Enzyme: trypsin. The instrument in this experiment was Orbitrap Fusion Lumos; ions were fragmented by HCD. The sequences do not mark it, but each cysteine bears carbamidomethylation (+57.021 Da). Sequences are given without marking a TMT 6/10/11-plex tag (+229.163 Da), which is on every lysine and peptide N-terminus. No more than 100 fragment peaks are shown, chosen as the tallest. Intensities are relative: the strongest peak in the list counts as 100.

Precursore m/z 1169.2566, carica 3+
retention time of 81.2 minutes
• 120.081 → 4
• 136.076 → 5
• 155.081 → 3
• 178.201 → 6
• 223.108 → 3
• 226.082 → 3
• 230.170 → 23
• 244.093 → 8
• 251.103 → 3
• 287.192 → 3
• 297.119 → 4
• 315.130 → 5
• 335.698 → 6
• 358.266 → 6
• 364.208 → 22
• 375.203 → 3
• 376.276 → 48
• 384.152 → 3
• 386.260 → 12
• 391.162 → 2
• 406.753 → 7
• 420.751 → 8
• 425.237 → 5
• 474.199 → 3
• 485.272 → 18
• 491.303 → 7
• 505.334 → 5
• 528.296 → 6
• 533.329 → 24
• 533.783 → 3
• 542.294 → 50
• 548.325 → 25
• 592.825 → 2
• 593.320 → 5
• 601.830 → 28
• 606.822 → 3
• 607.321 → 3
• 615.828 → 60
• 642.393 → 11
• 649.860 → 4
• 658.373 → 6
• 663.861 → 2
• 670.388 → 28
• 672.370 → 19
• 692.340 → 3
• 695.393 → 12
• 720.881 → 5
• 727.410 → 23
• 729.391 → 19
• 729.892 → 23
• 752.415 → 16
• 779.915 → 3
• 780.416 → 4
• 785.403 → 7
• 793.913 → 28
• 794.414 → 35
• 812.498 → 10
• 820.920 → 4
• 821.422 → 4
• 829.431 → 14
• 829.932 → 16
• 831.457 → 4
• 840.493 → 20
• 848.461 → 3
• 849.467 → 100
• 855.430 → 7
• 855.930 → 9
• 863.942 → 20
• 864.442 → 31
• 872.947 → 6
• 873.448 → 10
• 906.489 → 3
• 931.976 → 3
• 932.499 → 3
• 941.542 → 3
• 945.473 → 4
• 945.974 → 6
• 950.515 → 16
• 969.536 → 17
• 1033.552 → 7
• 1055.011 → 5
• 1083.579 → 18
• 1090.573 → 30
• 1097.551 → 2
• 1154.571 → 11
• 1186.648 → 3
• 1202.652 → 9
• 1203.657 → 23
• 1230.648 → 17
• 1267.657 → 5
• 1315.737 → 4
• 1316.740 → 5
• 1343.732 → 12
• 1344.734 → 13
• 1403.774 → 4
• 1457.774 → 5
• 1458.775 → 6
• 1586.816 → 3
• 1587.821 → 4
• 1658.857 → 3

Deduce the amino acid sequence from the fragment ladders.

Precursor m/z = 1169.2566, charge = 3+, neutral mass = 3504.748 Da.

Take water plus a proton (19.018) as the start and read the y series from the C-terminus:
y1 376.276: +357.258 = K(+229.16)
y2 491.303: +115.027 = D
y3 548.325: +57.022 = G
y4 695.393: +147.068 = F
y5 752.415: +57.022 = G
y6 849.467: +97.052 = P
y7 950.515: +101.048 = T
y8 1097.551: +147.036 = M(+15.99)
y9 1154.571: +57.020 = G
y10 1267.657: +113.086 = L/I
From the final y ion to the full peptide (MH+): 2238.10 = a gap that this step does not resolve

b-ion ladder, read starting at the N-terminus, from a single proton (1.007):
b1 287.192: +286.185 = G with the terminal +229.16
b2 386.260: +99.068 = V
b3 533.329: +147.069 = F
b4 670.388: +137.059 = H
b5 727.410: +57.022 = G
b6 840.493: +113.083 = L/I
b7 969.536: +129.043 = E
b8 1083.579: +114.043 = N
b9 1230.648: +147.069 = F
b10 1343.732: +113.084 = L/I
b11 1457.774: +114.042 = N
b12 1586.816: +129.042 = E

Between the cleavages of b 1586.816 and y 1267.657, by the precursor mass: 652.29 = a gap that this step does not resolve

The steps fix GVFHGLENFLNE<gap 652.29>LGM(+15.99)TPGFGDK, where a mass stands for residues that they leave open. Any L could be I.

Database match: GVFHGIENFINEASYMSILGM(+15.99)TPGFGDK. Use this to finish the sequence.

- ASYMSI: calculated 652.289, observed 652.29
Calculated mass 3504.746 Da; observed 3504.748 Da.

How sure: 99%
Fragment ions:
120.081 F immonium
136.076 Y immonium
155.081 int. PG
223.108 int. SY-CO
226.082 int. EN-H2O
230.170 cleaved tag
244.093 int. EN
251.103 int. SY
287.192 b1
297.119 int. NEA-H2O
315.130 int. NEA
335.698 b4++
358.266 a2
364.208 b5++
375.203 int. NFI
376.276 y1
386.260 b2
391.162 int. ENF
420.751 b6++
425.237 y6++
474.199 int. PGFGD
485.272 b7++
491.303 y2
505.334 a3
533.329 b3
533.783 b8-NH3++
542.294 b8++
548.325 y3
606.822 b9-H2O++
607.321 b9-H2O++ M+1
615.828 b9++
642.393 a4
663.861 b10-NH3++
670.388 b4
672.370 b10++
695.393 y4
720.881 b11-NH3++
727.410 b5
729.391 b11++
729.892 b11++ M+1
752.415 y5
785.403 b12-NH3++
793.913 b12++
794.414 b12++ M+1
812.498 a6
820.920 b13-NH3++
821.422 b13-NH3++ M+1
829.431 b13++
829.932 b13++ M+1
831.457 y6-H2O
840.493 b6
849.467 y6
863.942 b14-H2O++
864.442 b14-H2O++ M+1
872.947 b14++
873.448 b14++ M+1
932.499 y7-H2O
941.542 a7
945.473 b15-H2O++
945.974 b15-NH3++
950.515 y7
969.536 b7
1033.552 y8-CH4SO
1055.011 b17-NH3++
1083.579 b8
1090.573 y9-CH4SO
1097.551 y8
1154.571 y9
1202.652 a9
1203.657 y10-CH4SO
1230.648 b9
1267.657 y10
1315.737 a10
1316.740 y11-CH4SO
1343.732 b10
1344.734 b10 M+1
1403.774 y12-CH4SO
1457.774 b11
1458.775 b11 M+1
1586.816 b12
1587.821 b12 M+1